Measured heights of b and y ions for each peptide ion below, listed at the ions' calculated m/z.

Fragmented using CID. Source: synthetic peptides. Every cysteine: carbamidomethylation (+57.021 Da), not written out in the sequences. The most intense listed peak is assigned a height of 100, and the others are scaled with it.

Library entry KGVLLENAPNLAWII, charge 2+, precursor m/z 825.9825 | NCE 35
245.186	1	y2+
398.276	2	b4+
431.265	3	y3+
511.360	7	b5+
575.335	1	b11++
610.854	15	b12++
640.403	6	b6+
703.893	100	b13++
729.429	1	y6+
754.446	4	b7+
760.435	90	b14++
897.519	3	y8+
1011.562	3	y9+
1036.579	2	b10+
1140.605	1	y10+
1149.663	5	b11+
1220.700	19	b12+
1406.779	8	b13+

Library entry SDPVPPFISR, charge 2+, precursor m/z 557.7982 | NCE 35
300.119	4	b3+
358.708	14	y6++
399.187	37	b4+
456.769	100	y8++
716.409	71	y6+
815.477	1	y7+
912.530	3	y8+

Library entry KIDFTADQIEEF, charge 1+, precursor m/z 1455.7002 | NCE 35
504.282	3	b4+
605.329	8	b5+
676.366	24	b6+
791.393	100	b7+
919.452	27	b8+
952.426	3	y8+
1032.536	65	b9+
1099.494	8	y9+
1161.579	35	b10+
1290.621	38	b11+

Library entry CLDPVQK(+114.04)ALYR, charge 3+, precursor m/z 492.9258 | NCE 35
169.595	2	y2++
175.119	8	y1+
274.122	12	b2+
338.182	21	y2+
382.724	28	y5++
389.149	40	b3+
446.754	19	y6++
451.266	29	y3+
478.237	32	b7++
486.202	35	b4+
513.755	3	b8++
522.303	45	y4+
544.814	100	y8++
570.298	7	b9++
585.270	23	b5+
602.328	67	y9++
651.829	3	b10++
658.870	4	y10++
713.329	16	b6+
764.441	11	y5+
892.500	7	y6+

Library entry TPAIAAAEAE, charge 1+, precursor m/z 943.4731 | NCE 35
383.229	3	b4+
454.266	8	b5+
525.303	14	b6+
561.251	4	y6+
596.340	19	b7+
674.336	4	y7+
725.383	74	b8+
745.373	2	y8+
796.420	100	b9+

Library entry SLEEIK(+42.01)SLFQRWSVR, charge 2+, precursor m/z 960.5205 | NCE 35
274.187	3	y2+
330.166	4	b3+
361.219	7	y3+
415.219	4	b7++
459.209	7	b4+
471.761	1	b8++
489.767	2	y7++
545.295	2	b9++
546.309	4	y8++
547.299	30	y4+
572.293	6	b5+
589.825	11	y9++
674.878	11	y10++
687.375	4	b11++
703.400	8	y5+
731.420	67	y11++
742.398	5	b6+
780.414	3	b12++
795.941	100	y12++
823.930	6	b13++
829.430	8	b7+
831.458	12	y6+
860.462	11	y13++
873.465	2	b14++
942.514	80	b8+
978.527	5	y7+
1089.583	4	b9+
1091.611	7	y8+
1178.643	8	y9+
1217.641	1	b10+
1348.748	2	y10+
1373.742	22	b11+
1461.833	2	y11+
1559.822	8	b12+
1590.875	2	y12+
1646.854	10	b13+
1745.922	36	b14+

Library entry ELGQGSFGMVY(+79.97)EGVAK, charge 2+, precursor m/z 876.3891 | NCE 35
300.155	5	b3+
317.218	3	y3+
374.240	14	y4+
428.214	7	b4+
485.235	7	b5+
488.714	5	y8++
503.282	20	y5+
517.225	3	y9++
572.267	9	b6+
590.759	9	y10++
634.275	6	y11++
662.786	23	y12++
719.336	17	b7+
726.815	20	y13++
746.312	100	y6+
755.326	80	y14++
776.357	16	b8+
811.868	20	y15++
845.380	89	y7+
907.398	12	b9+
976.421	21	y8+
1006.466	17	b10+
1033.442	97	y9+
1180.511	43	y10+
1249.496	9	b11+
1267.543	24	y11+
1324.564	43	y12+
1378.538	5	b12+
1435.560	5	b13+
1452.623	1	y13+
1509.644	3	y14+
1534.628	5	b14+
1605.666	11	b15+

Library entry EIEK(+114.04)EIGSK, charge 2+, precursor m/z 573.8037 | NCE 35
234.145	10	y2+
243.134	11	b2+
267.150	2	y5++
291.166	50	y3+
372.177	38	b3+
388.219	15	y6++
404.250	31	y4+
428.724	8	b6++
452.740	17	y7++
457.235	5	b7++
500.751	13	b8++
509.282	24	y8++
533.293	43	y5+
614.314	8	b4+
743.357	6	b5+
775.431	100	y6+
856.441	11	b6+
904.473	32	y7+
913.463	6	b7+
1000.495	42	b8+
1017.557	1	y8+